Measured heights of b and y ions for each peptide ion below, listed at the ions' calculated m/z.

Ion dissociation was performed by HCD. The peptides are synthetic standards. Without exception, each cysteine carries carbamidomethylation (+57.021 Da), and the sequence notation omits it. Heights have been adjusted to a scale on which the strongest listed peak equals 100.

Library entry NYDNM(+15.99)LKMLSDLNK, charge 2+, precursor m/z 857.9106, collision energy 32
147.113 58 y1
261.156 100 y2
278.114 42 b2
374.240 63 y3
393.140 26 b3
489.267 37 y4
576.299 83 y5
671.294 23 b11++
689.383 55 y6
820.423 67 y7
948.518 32 y8
1061.602 29 y9
1437.708 22 y12

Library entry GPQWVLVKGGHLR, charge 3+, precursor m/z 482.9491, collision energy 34
155.081 33 b2
175.119 42 y1
213.135 3 y3++
270.156 5 y5++
283.140 13 b3
288.203 14 y2
334.204 30 y6++
383.738 17 y7++
425.262 3 y3
440.280 30 y8++
469.219 4 b4
482.283 30 y4
483.282 57 b9++
489.814 32 y9++
539.305 100 y5
568.288 5 b5
582.854 38 y10++
646.883 16 y11++
667.400 67 y6
681.372 4 b6
766.468 40 y7
879.552 40 y8
978.621 16 y9

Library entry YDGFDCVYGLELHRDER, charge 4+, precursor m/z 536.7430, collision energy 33
175.119 10 y1
279.098 6 b2
288.148 1 y4++
304.162 53 y2
336.119 4 b3
356.525 1 y8+++
356.678 1 y5++
375.532 1 y9+++
413.220 5 y6++
419.188 2 y3
429.886 3 y10+++
477.741 6 y7++
483.187 3 b4
534.283 8 y8++
562.794 65 y9++
575.290 1 y4
598.214 8 b5
644.326 100 y10++
693.860 11 y11++
758.245 7 b6
773.875 7 y12++
831.389 7 y13++
857.313 2 b7

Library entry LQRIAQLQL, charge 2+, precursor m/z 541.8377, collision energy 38
132.102 12 y1
242.150 47 b2
256.171 1 b4++
260.160 6 y2
291.690 2 b5++
355.719 9 b6++
373.245 1 y3
398.251 21 b3
511.335 8 b4
582.372 31 b5
710.431 100 b6
823.515 25 b7
841.525 7 y7
951.573 9 b8
969.584 2 y8

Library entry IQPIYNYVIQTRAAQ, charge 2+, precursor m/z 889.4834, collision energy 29
147.076 8 y1
218.114 3 y2
242.150 66 b2
289.151 2 y3
339.203 9 b3
445.252 11 y4
452.287 5 b4
546.299 19 y5
615.350 3 b5
663.844 2 y11++
674.358 31 y6
720.386 1 y12++
729.393 1 b6
768.912 88 y13++
787.442 50 y7
832.941 1 y14++
886.510 39 y8
892.456 2 b7
991.525 3 b8
1049.574 23 y9
1104.609 1 b9
1163.617 34 y10
1326.680 58 y11
1439.764 7 y12
1489.816 1 b12
1536.817 100 y13
1631.890 1 b14

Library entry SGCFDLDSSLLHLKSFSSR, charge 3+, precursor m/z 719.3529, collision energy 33
145.061 11 b2
175.119 12 y1
305.091 70 b3
349.183 6 y3
452.160 2 b4
481.264 20 y8++
496.251 8 y4
537.806 11 y9++
567.187 8 b5
583.283 32 y5
594.348 7 y10++
637.864 15 y11++
681.380 60 y12++
711.378 37 y6
738.894 79 y13++
795.436 66 y14++
824.462 39 y7
852.949 100 y15++
926.484 82 y16++
961.521 42 y8
1006.499 7 y17++
1074.605 18 y9
1187.690 5 y10
1274.722 3 y11
1361.754 4 y12
1476.781 3 y13

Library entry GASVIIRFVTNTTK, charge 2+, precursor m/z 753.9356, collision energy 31
129.066 8 b2
147.113 84 y1
216.098 56 b3
248.160 88 y2
315.166 35 b4
349.208 43 y3
428.250 23 b5
463.251 30 y4
522.814 4 b10++
540.314 12 y9++
541.334 3 b6
564.299 63 y5
596.856 14 y10++
630.359 12 b12++
646.390 19 y11++
663.367 19 y6
689.906 35 y12++
697.436 27 b7
725.425 4 y13++
810.436 21 y7
844.504 26 b8
943.572 100 b9
966.537 31 y8
1044.620 45 b10
1079.621 43 y9
1158.663 66 b11
1192.705 43 y10
1259.711 56 b12
1291.773 4 y11
1360.758 40 b13